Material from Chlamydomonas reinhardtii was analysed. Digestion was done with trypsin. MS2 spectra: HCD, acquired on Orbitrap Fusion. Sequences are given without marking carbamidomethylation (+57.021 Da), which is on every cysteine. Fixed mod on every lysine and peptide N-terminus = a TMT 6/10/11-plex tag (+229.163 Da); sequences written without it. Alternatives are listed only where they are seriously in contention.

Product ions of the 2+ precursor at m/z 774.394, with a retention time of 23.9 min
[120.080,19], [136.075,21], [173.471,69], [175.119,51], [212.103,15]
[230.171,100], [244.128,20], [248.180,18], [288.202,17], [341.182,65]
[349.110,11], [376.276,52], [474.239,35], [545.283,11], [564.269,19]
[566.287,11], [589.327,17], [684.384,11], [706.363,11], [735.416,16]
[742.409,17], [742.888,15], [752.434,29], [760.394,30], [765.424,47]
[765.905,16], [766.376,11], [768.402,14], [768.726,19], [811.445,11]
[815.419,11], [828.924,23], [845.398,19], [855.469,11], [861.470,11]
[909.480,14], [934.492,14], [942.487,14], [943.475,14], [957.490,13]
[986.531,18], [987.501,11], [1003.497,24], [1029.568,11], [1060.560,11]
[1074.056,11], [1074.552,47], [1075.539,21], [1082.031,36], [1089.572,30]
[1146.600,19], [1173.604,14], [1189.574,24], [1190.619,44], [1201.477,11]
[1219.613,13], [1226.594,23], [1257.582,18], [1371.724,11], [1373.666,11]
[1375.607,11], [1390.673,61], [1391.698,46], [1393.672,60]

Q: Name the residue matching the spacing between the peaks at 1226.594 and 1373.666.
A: Difference 147.072, in line with phenylalanine (F) (residue mass 147.068).

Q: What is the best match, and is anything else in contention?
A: EDAGWGPNAVFR
Assignment confidence: 99%

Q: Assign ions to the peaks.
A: 120.080 = F immonium | 175.119 = y1 | 230.171 = whole tag | 474.239 = b2 | 845.398 = b6 | 1074.552 = y10 | 1189.574 = y11 | 1226.594 = b10 | 1373.666 = b11